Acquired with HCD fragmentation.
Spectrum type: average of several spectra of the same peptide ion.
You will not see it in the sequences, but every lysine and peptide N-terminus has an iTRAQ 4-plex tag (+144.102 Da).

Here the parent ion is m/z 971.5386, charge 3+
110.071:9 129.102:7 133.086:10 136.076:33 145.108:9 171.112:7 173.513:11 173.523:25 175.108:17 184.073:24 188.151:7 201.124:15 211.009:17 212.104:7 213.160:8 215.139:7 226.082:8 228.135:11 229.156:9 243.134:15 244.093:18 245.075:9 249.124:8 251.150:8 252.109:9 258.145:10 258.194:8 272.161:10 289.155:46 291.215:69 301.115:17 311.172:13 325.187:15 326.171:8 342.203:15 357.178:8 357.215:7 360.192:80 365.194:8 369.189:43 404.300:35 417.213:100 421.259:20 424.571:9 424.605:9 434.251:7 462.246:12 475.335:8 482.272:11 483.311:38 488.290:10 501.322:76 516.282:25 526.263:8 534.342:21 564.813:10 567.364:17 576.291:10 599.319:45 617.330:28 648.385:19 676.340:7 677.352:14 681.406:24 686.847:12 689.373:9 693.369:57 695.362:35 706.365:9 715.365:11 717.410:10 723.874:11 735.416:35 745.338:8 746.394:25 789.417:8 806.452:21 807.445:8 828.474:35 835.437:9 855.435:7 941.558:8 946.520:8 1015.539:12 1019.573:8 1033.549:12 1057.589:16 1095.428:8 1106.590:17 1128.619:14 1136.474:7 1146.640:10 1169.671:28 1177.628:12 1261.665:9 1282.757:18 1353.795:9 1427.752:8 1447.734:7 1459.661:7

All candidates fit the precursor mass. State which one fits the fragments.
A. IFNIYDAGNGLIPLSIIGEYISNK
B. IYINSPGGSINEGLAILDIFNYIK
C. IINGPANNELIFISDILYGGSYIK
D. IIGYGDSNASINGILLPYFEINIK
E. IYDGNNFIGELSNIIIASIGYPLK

Answer: B

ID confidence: 99%
Matched peaks:
Y immonium	136.076
tag ion	145.108
internal PGG	212.104
internal GSI	258.145
b1	258.194
y1	291.215
internal NEG	301.115
internal ILD	342.203
internal INE	357.178
y2	404.300
b2	421.259
internal PGGSIN	526.263
b3	534.342
y3	567.364
b4	648.385
y4	681.406
b5-H2O	717.410
b5	735.416
y5	828.474
y6	941.558
b8	946.520
b9-H2O	1015.539
b9	1033.549
b10-H2O	1128.619
b10	1146.640
y8	1169.671
y9	1282.757
y10	1353.795